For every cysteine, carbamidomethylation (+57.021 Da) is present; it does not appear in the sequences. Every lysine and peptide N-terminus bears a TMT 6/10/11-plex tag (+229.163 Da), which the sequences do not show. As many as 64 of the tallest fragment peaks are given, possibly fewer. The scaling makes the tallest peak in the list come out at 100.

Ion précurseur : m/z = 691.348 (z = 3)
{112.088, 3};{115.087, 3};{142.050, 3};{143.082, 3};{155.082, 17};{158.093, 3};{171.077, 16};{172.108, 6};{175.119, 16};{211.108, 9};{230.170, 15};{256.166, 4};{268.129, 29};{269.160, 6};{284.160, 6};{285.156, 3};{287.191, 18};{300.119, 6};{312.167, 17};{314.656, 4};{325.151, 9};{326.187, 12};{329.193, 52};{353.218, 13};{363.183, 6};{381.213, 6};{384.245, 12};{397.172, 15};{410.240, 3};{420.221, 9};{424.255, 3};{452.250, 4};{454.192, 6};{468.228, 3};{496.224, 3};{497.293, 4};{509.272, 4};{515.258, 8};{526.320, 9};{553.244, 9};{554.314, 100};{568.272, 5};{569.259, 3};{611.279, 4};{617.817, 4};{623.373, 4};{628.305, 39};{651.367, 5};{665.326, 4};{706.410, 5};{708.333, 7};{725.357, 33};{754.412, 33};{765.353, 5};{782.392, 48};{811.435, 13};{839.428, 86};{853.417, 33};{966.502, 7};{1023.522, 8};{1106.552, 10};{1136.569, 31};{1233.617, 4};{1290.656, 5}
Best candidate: GPP(ox)GPMGPP(ox)GLAGPP(ox)GEPGR [fairly high]
Formula: C87[13C]4H143N24[15N]O28S; Theoretical neutral mass: 2071.0360 Da; Share of listed intensity explained: 80%; Bonds covered: 15 of 19; Observed mass: 2071.022 Da; Stretches of unproven order: M6-G7, A12-G13, G16-E17, P18-G19
Peak identities:
{112.088, 3} imm(R-17);{115.087, 3} ?;{142.050, 3} ?;{143.082, 3} int P(ox)G-28;{155.082, 17} int GP;{158.093, 3} y1-17;{171.077, 16} int P(ox)G;{172.108, 6} ?;{175.119, 16} y1;{211.108, 9} int PP(ox);{230.170, 15} cleaved tag;{256.166, 4} ?;{268.129, 29} int PP(ox)G;{269.160, 6} ?;{284.160, 6} int P(ox)GL;{285.156, 3} ?;{287.191, 18} b1;{300.119, 6} int P(ox)GE;{312.167, 17} y3-17;{314.656, 4} y6^2+;{325.151, 9} int GPP(ox)G;{326.187, 12} ?;{329.193, 52} y3;{353.218, 13} ?;{363.183, 6} y7^2+;{381.213, 6} int PP(ox)GL;{384.245, 12} b2;{397.172, 15} int PP(ox)GE;{410.240, 3} ?;{420.221, 9} ?;{424.255, 3} ?;{452.250, 4} int PP(ox)GLA;{454.192, 6} int P(ox)GEPG;{468.228, 3} ?;{496.224, 3} int PP(ox)GPM;{497.293, 4} b3;{509.272, 4} int PP(ox)GLAG;{515.258, 8} y5;{526.320, 9} a4;{553.244, 9} int PP(ox)GPMG;{554.314, 100} b4;{568.272, 5} ?;{569.259, 3} ?;{611.279, 4} y6-17;{617.817, 4} ?;{623.373, 4} a5;{628.305, 39} y6;{651.367, 5} b5;{665.326, 4} ?;{706.410, 5} ?;{708.333, 7} y7-17;{725.357, 33} y7;{754.412, 33} ?;{765.353, 5} y8-17;{782.392, 48} ?;{811.435, 13} a7;{839.428, 86} b7;{853.417, 33} y9;{966.502, 7} y10;{1023.522, 8} y11;{1106.552, 10} b10;{1136.569, 31} y12;{1233.617, 4} y13;{1290.656, 5} ?

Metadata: Sample: Danio rerio. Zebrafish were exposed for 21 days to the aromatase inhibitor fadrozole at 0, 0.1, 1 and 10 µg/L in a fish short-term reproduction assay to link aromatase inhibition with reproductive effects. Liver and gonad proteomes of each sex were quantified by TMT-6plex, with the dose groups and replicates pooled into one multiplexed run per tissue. Recorded for this sample: material: testis; time: 21 days exposure. Proteins were digested with trypsin. The mass spectrometer was Q Exactive.